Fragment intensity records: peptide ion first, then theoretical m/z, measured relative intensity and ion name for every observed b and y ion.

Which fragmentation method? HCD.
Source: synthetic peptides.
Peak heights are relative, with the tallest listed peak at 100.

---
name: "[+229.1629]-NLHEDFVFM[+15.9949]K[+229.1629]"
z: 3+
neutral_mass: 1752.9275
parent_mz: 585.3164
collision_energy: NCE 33
Mz: [297.682, 335.693, 344.213, 362.203, 376.276, 419.716, 457.297, 493.251, 523.311, 542.785, 594.356, 670.380, 723.399, 769.448, 838.426, 985.494, 1084.562]
RelativeIntensity: [10.0, 7.0, 1.0, 11.0, 17.0, 100.0, 12.0, 40.0, 17.0, 10.0, 8.0, 25.0, 2.0, 5.0, 10.0, 6.0, 3.0]
ion: ["b3++", "y3++", "b1", "b4++", "y1", "b5++", "b2", "b6++", "y2", "b7++", "b3", "y3", "b4", "y4", "b5", "b6", "b7"]

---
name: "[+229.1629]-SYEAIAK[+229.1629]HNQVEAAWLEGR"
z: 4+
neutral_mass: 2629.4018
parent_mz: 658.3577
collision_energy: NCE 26
Mz: [232.140, 361.183, 453.599, 474.267, 491.614, 534.300, 567.323, 610.337, 611.366, 634.016, 657.695, 660.346, 679.895, 731.383, 800.430, 802.421, 931.463, 1030.532]
RelativeIntensity: [30.0, 10.0, 20.0, 20.0, 40.0, 100.0, 90.0, 80.0, 40.0, 40.0, 60.0, 30.0, 30.0, 20.0, 10.0, 30.0, 40.0, 20.0]
ion: ["y2", "y3", "b8+++", "y4", "b9+++", "b10+++", "b11+++", "b12+++", "b7++", "b13+++", "b14+++", "y5", "b8++", "y6", "b17+++", "y7", "y8", "y9"]

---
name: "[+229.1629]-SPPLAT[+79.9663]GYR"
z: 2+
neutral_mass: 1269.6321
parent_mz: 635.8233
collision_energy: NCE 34
Mz: [175.119, 317.202, 338.182, 395.204, 414.255, 624.392, 695.429, 954.444]
RelativeIntensity: [29.0, 100.0, 2.0, 45.0, 3.0, 20.0, 10.0, 2.0]
ion: ["y1", "b1", "y2", "y3", "b2", "b4", "b5", "y8"]

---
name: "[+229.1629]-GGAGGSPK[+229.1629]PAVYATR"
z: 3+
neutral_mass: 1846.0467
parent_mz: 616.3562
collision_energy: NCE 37
Mz: [175.119, 276.167, 287.192, 344.213, 347.204, 415.250, 472.272, 510.267, 529.293, 535.822, 609.336, 619.867, 659.888, 669.401, 680.373, 688.398, 716.909, 750.932, 752.428, 777.425, 780.938, 786.451, 836.975, 1134.683, 1231.736]
RelativeIntensity: [58.0, 4.0, 8.0, 6.0, 7.0, 9.0, 7.0, 10.0, 17.0, 100.0, 7.0, 42.0, 7.0, 56.0, 4.0, 6.0, 13.0, 32.0, 6.0, 67.0, 11.0, 25.0, 28.0, 3.0, 10.0]
ion: ["y1", "y2", "b1", "b2", "y3", "b3", "b4", "y4", "b5", "b8++", "y5", "b10++", "y10++", "b11++", "y6", "y11++", "y12++", "b12++", "y13++", "y7", "y14++", "b13++", "b14++", "y8", "y9"]

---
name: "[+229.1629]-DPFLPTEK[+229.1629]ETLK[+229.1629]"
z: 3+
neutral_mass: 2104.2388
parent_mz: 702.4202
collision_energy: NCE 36
Mz: [345.197, 376.276, 442.250, 489.360, 538.858, 589.318, 590.407, 603.379, 653.903, 693.905, 719.450, 758.427, 758.971, 808.950, 832.505, 865.492, 881.032, 900.503, 1029.545, 1076.708, 1205.751, 1306.798, 1386.803, 1403.851, 1516.935]
RelativeIntensity: [100.0, 17.0, 4.0, 7.0, 20.0, 22.0, 14.0, 4.0, 3.0, 9.0, 11.0, 10.0, 21.0, 6.0, 7.0, 6.0, 93.0, 2.0, 6.0, 3.0, 1.0, 3.0, 2.0, 23.0, 2.0]
ion: ["b1", "y1", "b2", "y2", "y5++", "b3", "y3", "y6++", "y7++", "b8++", "y4", "b9++", "y9++", "b10++", "y10++", "b11++", "y11++", "b6", "b7", "y5", "y6", "y7", "b8", "y8", "y9"]

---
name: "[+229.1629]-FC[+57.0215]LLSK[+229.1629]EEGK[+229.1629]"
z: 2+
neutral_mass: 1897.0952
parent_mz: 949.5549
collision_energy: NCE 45
Mz: [376.276, 377.239, 433.297, 537.269, 562.340, 650.353, 691.382, 763.437, 850.469, 1048.640, 1135.672, 1207.727, 1336.770]
RelativeIntensity: [18.0, 51.0, 31.0, 100.0, 15.0, 51.0, 13.0, 26.0, 13.0, 4.0, 9.0, 5.0, 4.0]
ion: ["y1", "b1", "y2", "b2", "y3", "b3", "y4", "b4", "b5", "y5", "y6", "b6", "b7"]

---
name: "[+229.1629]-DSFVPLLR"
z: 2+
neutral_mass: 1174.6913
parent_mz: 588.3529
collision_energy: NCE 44
Mz: [175.119, 288.203, 345.197, 401.287, 432.229, 498.340, 579.298, 597.408, 678.366, 744.477, 775.419, 831.509, 888.503]
RelativeIntensity: [100.0, 9.0, 26.0, 2.0, 31.0, 22.0, 68.0, 4.0, 56.0, 3.0, 5.0, 23.0, 5.0]
ion: ["y1", "y2", "b1", "y3", "b2", "y4", "b3", "y5", "b4", "y6", "b5", "y7", "b6"]